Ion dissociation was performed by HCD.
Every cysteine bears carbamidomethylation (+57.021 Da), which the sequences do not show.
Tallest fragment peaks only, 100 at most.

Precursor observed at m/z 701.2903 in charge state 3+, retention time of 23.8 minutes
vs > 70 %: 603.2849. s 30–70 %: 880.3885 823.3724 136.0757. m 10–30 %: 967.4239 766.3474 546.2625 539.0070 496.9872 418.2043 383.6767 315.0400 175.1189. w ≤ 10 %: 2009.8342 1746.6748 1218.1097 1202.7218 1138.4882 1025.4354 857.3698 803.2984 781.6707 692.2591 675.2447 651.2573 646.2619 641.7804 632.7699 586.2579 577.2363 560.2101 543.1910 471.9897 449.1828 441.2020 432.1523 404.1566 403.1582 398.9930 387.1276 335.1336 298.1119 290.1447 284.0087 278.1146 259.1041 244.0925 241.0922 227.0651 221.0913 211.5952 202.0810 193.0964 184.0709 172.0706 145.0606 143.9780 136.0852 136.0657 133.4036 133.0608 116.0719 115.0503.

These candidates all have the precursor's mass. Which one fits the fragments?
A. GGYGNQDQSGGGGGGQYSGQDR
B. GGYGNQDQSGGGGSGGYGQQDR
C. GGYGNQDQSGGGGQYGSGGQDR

GGYGNQDQSGGGGSGGYGQQDR, labeled B. The matched b and y ions number 12 for A, 18 for B and 12 for C.

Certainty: confident
Fragment ions:
- 115.05: b2
- 136.08: Y immonium
- 145.06: int SG
- 172.07: int GN
- 175.12: y1
- 184.07: int SGG-H2O
- 193.10: int GY-CO
- 202.08: int SGG
- 221.09: int GY
- 244.09: int QD
- 259.10: int SGGG
- 278.11: b3
- 290.14: y2
- 335.13: b4
- 383.68: y6^2
- 418.20: y3
- 432.15: b5-NH3
- 449.18: b5
- 546.26: y4
- 560.21: b6-NH3
- 577.24: b6
- 586.26: y5-NH3
- 603.28: y5
- 632.77: y14-H2O^2
- 641.78: y14^2
- 675.24: b7-NH3
- 692.26: b7
- 766.35: y6
- 803.30: b8-NH3
- 823.37: y7
- 880.39: y8
- 967.42: y9
- 1138.49: y12